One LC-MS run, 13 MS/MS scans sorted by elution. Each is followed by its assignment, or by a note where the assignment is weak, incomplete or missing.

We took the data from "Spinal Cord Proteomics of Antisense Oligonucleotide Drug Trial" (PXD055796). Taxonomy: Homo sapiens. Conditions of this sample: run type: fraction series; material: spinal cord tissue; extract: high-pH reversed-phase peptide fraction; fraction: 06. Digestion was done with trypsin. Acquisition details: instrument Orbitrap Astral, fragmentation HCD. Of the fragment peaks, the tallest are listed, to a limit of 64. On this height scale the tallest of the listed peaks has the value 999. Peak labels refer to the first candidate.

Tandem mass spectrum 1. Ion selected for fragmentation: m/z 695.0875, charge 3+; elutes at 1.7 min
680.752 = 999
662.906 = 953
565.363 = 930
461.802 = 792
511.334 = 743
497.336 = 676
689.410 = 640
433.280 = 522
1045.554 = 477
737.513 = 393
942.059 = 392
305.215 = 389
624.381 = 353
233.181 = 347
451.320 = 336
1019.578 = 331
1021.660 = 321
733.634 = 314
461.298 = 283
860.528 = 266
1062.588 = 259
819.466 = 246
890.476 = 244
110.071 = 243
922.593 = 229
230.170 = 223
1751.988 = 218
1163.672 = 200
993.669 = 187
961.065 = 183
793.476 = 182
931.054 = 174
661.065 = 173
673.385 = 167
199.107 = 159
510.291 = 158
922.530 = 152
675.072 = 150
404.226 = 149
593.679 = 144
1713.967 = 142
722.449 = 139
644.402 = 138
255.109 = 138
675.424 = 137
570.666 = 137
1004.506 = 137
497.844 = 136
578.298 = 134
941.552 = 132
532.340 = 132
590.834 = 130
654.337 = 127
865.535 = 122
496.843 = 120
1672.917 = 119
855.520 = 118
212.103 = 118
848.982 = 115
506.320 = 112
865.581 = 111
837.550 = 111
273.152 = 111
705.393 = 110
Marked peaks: 305.215 (whole tag), 451.320 (y1), 461.802 (b3++), 511.334 (b4++), 565.363 (y2), 624.381 (b6++), 673.385 (b7-NH3++), 689.410 (precursor-NH3+++), 737.513 (b1), 819.466 (y4-NH3), 865.581 (b2), 922.593 (b3), 993.669 (a4), 1021.660 (b4), 1045.554 (y6-NH3), 1062.588 (y6)
Candidate peptides:
  (+304.21)-K(+304.21)QGVPEN(+0.98)RNK(+304.21) (60%)
  (+304.21)-K(+304.21)QGVPENRN(+0.98)K(+304.21) (30%)

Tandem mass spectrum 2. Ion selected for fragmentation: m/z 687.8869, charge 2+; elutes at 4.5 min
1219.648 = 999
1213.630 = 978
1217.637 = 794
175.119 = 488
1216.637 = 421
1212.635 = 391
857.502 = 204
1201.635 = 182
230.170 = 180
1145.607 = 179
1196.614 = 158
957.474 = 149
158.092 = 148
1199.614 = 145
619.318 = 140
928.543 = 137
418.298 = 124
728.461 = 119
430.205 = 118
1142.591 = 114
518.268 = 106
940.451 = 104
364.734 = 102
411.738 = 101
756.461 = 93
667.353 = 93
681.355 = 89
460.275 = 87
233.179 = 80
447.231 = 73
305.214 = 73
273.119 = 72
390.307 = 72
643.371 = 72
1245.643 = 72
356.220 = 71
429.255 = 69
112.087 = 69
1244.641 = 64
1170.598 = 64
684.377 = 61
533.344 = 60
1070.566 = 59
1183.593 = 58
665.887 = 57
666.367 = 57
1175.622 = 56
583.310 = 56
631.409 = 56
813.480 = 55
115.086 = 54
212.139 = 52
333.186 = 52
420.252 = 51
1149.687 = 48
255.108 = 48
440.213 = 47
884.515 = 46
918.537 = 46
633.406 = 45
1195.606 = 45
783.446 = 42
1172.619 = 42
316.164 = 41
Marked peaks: 112.087 (Imm-R-NH3), 158.092 (y1-NH3), 175.119 (y1), 255.108 (internal ANS-H2O), 273.119 (internal ANS), 305.214 (whole tag), 316.164 (y3-NH3), 333.186 (y3), 390.307 (a1), 418.298 (b1), 430.205 (y4-NH3), 440.213 (internal D(-18.01)QLT), 447.231 (y4), 518.268 (y5), 619.318 (y6), 643.371 (b3), 728.461 (a4), 756.461 (b4), 857.502 (b5), 928.543 (b6), 940.451 (y9-NH3), 957.474 (y9)
Candidate peptides:
  (+304.21)-LD(-18.01)QLTANSAR (90%)

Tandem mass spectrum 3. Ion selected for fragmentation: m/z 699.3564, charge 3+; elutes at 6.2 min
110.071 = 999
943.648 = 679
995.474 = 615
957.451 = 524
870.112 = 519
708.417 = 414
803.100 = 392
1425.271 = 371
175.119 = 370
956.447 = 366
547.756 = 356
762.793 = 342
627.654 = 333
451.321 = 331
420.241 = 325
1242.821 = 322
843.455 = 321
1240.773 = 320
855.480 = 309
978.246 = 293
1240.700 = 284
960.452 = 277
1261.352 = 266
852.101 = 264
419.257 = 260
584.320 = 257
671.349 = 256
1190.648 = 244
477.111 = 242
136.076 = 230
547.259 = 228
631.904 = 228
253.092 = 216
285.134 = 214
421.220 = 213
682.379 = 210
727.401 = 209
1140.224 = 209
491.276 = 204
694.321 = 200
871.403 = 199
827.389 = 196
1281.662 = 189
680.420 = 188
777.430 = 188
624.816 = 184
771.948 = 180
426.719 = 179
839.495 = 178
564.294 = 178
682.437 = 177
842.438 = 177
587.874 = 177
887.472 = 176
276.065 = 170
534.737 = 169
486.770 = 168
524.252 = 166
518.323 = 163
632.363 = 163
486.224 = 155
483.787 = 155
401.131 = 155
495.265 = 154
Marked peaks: 110.071 (Imm-H), 136.076 (Imm-Y), 175.119 (y1), 419.257 (b1), 421.220 (internal PVSH), 495.265 (y4-NH3), 518.323 (b2), 547.259 (b6++), 547.756 (b6++ M+1), 694.321 (b8++), 708.417 (y6), 827.389 (b11-NH3++), 855.480 (y7), 956.447 (b5), 957.451 (b5 M+1)
Candidate peptides:
  (+304.21)-NVC(+57.02)YDHFFPVSHIR isolated at M+1 (99%)

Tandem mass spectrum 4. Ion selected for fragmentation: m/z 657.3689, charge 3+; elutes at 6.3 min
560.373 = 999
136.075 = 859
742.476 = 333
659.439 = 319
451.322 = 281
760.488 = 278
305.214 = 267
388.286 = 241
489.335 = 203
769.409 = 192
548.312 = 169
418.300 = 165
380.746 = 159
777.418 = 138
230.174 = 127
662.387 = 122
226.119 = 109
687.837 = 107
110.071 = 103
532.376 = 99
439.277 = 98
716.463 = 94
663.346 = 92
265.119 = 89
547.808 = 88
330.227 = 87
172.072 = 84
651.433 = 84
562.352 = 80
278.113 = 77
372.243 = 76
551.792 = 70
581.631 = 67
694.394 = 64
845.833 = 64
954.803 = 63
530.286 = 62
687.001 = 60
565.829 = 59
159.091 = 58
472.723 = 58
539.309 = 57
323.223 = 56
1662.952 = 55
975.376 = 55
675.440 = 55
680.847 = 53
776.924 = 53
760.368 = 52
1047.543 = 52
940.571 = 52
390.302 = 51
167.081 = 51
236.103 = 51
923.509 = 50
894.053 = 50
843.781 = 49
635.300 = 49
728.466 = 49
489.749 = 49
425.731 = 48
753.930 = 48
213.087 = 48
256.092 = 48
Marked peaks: 136.075 (Imm-Y), 172.072 (internal NG), 265.119 (internal TY), 278.113 (internal YN), 305.214 (whole tag), 390.302 (a1), 418.300 (b1), 451.322 (y1), 489.335 (b2), 532.376 (a3), 560.373 (b3), 659.439 (b4), 662.387 (y3), 742.476 (b5-H2O), 760.368 (y4-NH3), 760.488 (b5), 777.418 (y4), 1047.543 (y7)
Candidate peptides:
  (+304.21)-LAAVTYNGVDN(-17.03)NK(+304.21) (35%)
  (+304.21)-LAAVTYNGVDNN(-17.03)K(+304.21) (35%)
The doubt is over which residue is modified.

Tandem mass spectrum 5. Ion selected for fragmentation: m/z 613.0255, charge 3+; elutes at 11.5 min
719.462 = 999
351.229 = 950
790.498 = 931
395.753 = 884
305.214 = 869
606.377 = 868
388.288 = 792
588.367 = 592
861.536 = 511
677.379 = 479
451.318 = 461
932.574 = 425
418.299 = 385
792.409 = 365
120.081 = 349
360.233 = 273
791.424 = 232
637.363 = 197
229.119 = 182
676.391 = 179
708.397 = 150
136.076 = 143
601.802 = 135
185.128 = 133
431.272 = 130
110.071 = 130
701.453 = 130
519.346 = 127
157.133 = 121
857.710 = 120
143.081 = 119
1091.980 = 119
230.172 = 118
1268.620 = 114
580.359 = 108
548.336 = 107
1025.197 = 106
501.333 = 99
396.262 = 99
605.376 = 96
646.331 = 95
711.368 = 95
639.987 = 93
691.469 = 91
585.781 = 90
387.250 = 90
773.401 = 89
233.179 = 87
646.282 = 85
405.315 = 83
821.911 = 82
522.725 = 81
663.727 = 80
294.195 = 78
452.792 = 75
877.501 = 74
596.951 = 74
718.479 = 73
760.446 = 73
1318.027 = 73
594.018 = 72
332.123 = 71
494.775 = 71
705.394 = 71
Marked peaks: 143.081 (internal AA), 157.133 (internal LA-CO), 185.128 (internal LA), 229.119 (internal LD), 305.214 (whole tag), 418.299 (b1), 451.318 (y1), 501.333 (b2-H2O), 519.346 (b2), 548.336 (y2), 588.367 (b3-H2O), 606.377 (b3), 677.379 (y3), 691.469 (a4), 701.453 (b4-H2O), 719.462 (b4), 790.498 (b5), 792.409 (y4), 861.536 (b6), 932.574 (b7)
Candidate peptides:
  (+304.21)-LTSLAAALDEN(-17.03)K(+304.21) (75%)

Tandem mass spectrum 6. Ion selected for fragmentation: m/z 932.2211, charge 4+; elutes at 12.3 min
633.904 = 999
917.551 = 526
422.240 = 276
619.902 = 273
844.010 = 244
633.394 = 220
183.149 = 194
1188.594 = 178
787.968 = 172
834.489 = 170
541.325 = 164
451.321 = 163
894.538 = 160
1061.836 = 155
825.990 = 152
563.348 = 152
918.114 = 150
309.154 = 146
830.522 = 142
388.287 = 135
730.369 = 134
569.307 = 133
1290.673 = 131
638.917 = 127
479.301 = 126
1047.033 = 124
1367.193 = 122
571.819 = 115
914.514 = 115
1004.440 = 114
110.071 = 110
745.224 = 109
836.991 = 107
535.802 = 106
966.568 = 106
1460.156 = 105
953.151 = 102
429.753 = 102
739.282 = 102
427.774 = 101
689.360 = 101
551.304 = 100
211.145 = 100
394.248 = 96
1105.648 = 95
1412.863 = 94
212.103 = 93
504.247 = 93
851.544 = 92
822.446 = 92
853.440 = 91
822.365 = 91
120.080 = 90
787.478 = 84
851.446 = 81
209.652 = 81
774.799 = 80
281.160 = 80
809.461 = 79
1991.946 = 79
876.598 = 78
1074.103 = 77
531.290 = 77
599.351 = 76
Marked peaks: 110.071 (Imm-H), 120.080 (Imm-F), 633.904 (b6++), 745.224 (y6), 787.968 (b9++), 834.489 (b5), 966.568 (b12++)
Candidate peptides:
  (+304.21)-SISEIK(+304.21)PPNLFPLAPQEITHC(+57.02)HDEDDD (60%)

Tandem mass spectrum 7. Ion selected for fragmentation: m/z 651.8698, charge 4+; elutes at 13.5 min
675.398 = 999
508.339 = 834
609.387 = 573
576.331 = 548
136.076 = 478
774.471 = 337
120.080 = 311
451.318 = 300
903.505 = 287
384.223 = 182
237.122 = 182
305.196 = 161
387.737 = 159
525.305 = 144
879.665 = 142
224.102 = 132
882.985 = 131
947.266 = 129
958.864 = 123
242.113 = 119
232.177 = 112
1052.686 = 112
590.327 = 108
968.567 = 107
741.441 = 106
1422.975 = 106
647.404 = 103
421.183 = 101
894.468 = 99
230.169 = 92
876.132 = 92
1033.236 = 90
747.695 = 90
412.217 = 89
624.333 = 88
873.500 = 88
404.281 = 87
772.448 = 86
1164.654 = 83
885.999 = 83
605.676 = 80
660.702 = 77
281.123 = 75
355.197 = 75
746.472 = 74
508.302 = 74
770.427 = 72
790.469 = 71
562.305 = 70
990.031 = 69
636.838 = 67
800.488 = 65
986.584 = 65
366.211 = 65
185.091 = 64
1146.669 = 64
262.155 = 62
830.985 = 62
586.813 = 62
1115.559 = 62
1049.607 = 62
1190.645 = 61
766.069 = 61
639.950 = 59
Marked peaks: 120.080 (Imm-F), 136.076 (Imm-Y), 185.091 (internal PS), 224.102 (internal GPS-H2O), 242.113 (internal GPS), 305.196 (y3++), 355.197 (internal PSGL), 404.281 (b1), 451.318 (y1), 508.339 (y2), 576.331 (b3), 609.387 (y3), 647.404 (a4), 675.398 (b4), 746.472 (a5), 772.448 (y4), 774.471 (b5), 873.500 (y5), 903.505 (b6), 968.567 (y6-H2O), 986.584 (y6)
Candidate peptides:
  (+304.21)-VGDVVEFRGPSGLLTYTGK(+304.21) isolated at M+1 (90%)

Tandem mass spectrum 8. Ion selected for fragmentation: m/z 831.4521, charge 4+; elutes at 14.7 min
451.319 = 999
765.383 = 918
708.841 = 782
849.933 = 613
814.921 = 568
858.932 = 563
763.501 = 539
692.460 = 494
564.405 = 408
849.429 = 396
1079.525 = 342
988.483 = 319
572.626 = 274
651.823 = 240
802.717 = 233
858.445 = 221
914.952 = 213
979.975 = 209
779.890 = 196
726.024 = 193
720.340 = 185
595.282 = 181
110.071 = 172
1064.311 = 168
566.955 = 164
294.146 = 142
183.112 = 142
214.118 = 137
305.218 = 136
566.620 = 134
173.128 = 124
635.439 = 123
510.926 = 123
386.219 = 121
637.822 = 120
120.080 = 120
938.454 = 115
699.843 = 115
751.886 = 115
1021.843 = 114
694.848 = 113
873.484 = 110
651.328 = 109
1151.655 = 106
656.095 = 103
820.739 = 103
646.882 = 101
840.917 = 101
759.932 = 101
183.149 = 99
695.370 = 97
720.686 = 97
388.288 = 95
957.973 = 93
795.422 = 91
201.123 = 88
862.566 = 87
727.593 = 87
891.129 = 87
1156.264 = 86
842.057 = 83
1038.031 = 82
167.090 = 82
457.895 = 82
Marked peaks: 110.071 (Imm-H), 120.080 (Imm-F), 173.128 (internal VT-CO), 183.112 (internal VT-H2O), 201.123 (internal VT), 214.118 (internal VN), 451.319 (y1), 564.405 (y2), 595.282 (b7++), 635.439 (y3), 651.823 (b8++), 692.460 (y4), 695.370 (b3), 699.843 (b9-H2O++), 708.841 (b9++), 763.501 (y5), 765.383 (b10++), 814.921 (b11++), 849.429 (b12-H2O++), 849.933 (b12-NH3++), 858.445 (b12++), 862.566 (y6), 914.952 (b13-H2O++), 938.454 (b5), 979.975 (b14-NH3++), 988.483 (b14++), 1079.525 (b16-H2O++)
Candidate peptides:
  (+304.21)-QFDQDHNINLVSMEVTVNAVAGALK(+304.21) isolated at M+1 (98%)

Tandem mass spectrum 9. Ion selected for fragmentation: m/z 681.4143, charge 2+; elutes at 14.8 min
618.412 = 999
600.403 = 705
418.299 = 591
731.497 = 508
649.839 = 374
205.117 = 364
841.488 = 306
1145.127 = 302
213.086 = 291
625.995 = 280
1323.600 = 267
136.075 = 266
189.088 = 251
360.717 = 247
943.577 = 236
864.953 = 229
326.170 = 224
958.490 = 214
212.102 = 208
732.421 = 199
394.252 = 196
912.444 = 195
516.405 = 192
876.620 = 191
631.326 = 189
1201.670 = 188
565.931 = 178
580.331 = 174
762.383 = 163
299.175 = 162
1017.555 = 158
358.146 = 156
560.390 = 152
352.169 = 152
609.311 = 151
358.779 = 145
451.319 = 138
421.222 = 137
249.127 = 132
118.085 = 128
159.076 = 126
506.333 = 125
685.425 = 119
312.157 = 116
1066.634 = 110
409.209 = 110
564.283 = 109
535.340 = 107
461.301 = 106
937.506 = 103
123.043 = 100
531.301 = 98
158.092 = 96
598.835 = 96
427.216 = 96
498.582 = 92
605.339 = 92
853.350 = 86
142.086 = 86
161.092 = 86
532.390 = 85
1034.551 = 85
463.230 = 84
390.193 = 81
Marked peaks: 118.085 (y1), 205.117 (y2), 326.170 (internal LPD), 418.299 (b1), 427.216 (internal TLPD), 600.403 (b3-H2O), 618.412 (b3), 631.326 (y6), 731.497 (b4), 943.577 (b6)
Candidate peptides:
  (+304.21)-LVTLPDITSV (99%)

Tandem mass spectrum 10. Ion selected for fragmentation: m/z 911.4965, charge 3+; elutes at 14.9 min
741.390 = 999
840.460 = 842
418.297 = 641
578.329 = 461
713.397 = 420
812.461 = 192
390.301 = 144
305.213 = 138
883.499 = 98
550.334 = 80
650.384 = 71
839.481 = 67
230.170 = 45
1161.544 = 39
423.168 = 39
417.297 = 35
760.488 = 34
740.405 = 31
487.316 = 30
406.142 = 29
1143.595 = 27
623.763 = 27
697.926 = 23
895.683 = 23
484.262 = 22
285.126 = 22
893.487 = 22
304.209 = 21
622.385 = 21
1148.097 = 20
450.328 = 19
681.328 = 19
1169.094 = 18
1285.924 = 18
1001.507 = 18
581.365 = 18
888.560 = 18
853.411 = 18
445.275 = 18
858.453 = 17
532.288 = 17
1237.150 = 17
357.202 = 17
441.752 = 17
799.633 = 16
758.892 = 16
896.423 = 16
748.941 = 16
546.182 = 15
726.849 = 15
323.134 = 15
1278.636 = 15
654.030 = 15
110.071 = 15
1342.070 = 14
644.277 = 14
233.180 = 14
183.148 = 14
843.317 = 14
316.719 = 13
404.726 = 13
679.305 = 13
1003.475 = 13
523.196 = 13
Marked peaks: 305.213 (whole tag), 390.301 (a1), 418.297 (b1), 681.328 (y13++), 760.488 (b4), 1003.475 (y9), 1161.544 (y11)
Candidate peptides:
  (+304.21)-LTIQQLLEQTVSASDADQQALR (60%)

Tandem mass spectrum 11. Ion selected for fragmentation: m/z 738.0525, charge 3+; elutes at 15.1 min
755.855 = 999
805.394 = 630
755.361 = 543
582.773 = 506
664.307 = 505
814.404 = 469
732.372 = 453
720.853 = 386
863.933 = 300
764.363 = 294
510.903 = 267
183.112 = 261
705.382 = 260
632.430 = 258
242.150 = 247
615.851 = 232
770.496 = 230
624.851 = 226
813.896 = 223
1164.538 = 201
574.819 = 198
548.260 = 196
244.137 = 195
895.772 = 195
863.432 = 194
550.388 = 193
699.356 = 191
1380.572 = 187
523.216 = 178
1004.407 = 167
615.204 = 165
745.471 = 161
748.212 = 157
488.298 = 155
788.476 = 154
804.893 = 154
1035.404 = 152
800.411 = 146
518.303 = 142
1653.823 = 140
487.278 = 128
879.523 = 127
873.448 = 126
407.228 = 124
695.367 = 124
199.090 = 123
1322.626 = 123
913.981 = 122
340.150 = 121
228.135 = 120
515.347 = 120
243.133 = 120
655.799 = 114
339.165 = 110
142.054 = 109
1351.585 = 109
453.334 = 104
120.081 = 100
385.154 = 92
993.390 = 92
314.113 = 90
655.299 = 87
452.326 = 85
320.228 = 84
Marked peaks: 228.135 (internal LN), 242.150 (y2-H2O), 243.133 (y2-NH3), 487.278 (y4), 582.773 (b7++), 655.299 (b8-H2O++), 655.799 (b8-NH3++), 664.307 (b8++), 720.853 (b9++), 732.372 (precursor-NH3+++), 755.361 (b10-H2O++), 755.855 (b10-NH3++), 764.363 (b10++), 804.893 (b11-H2O++), 805.394 (b11-NH3++), 813.896 (b11++), 863.432 (b12++), 863.933 (b12++ M+1), 1164.538 (b7)
Candidate peptides:
  (+304.21)-RMPC(+57.02)AEDYLSVVLNQL (80%)

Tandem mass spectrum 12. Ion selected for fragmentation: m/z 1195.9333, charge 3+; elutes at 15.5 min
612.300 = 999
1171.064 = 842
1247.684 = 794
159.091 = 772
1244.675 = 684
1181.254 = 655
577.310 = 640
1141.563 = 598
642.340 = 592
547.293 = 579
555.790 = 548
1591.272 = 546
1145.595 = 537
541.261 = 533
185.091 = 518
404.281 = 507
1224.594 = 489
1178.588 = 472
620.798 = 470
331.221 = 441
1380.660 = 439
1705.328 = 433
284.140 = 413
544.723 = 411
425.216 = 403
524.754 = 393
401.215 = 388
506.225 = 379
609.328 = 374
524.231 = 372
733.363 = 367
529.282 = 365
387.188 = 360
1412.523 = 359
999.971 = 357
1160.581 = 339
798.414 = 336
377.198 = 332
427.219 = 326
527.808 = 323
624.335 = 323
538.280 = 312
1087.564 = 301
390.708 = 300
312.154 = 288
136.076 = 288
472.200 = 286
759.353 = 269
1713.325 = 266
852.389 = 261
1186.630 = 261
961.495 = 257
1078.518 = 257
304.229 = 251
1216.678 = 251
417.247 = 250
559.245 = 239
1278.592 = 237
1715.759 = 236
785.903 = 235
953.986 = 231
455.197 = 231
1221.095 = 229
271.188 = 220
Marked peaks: 136.076 (Imm-Y), 331.221 (y2), 404.281 (b1), 529.282 (y4-H2O), 547.293 (y4), 612.300 (y10++), 733.363 (y6), 798.414 (b4), 953.986 (y17++), 961.495 (b5), 1145.595 (b7), 1171.064 (y21++), 1216.678 (a8), 1244.675 (b8), 1591.272 (y28++)
Candidate peptides:
  (+304.21)-VC(+57.02)FSYIAVPSSYSPTVALDYVLDADTDRR isolated at M+1 (90%)

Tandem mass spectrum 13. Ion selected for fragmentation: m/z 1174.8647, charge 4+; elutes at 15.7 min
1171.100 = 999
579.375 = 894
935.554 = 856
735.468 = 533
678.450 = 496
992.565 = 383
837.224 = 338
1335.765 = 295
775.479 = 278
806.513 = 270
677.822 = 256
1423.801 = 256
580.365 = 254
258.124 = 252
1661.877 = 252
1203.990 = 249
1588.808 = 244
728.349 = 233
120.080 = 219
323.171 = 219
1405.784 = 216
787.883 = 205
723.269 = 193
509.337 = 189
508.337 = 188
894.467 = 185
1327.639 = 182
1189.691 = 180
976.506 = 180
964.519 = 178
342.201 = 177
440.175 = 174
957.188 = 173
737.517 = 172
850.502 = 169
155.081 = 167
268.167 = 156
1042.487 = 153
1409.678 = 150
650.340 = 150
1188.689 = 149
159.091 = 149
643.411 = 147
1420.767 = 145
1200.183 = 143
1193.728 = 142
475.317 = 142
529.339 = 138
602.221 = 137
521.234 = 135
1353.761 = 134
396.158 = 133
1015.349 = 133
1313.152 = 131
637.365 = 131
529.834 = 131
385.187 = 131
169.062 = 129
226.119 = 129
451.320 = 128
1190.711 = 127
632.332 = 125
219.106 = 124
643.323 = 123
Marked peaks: 120.080 (Imm-F), 159.091 (Imm-W), 226.119 (internal PAG), 323.171 (internal PPQ), 342.201 (internal VLE), 451.320 (y1), 508.337 (y2), 509.337 (y2 M+1), 579.375 (y3), 678.450 (b3), 735.468 (y5), 806.513 (b4), 935.554 (b5), 992.565 (y8), 1188.689 (b8), 1189.691 (b8 M+1), 1335.765 (b9), 1405.784 (b10-NH3), 1420.767 (y11), 1661.877 (y13-H2O)
Candidate peptides:
  (+304.21)-LFLQEPGVFSPTPPQQFQPAGTDQVC(+57.02)VLEWGAEGVAGK(+304.21) isolated at M+3 (90%)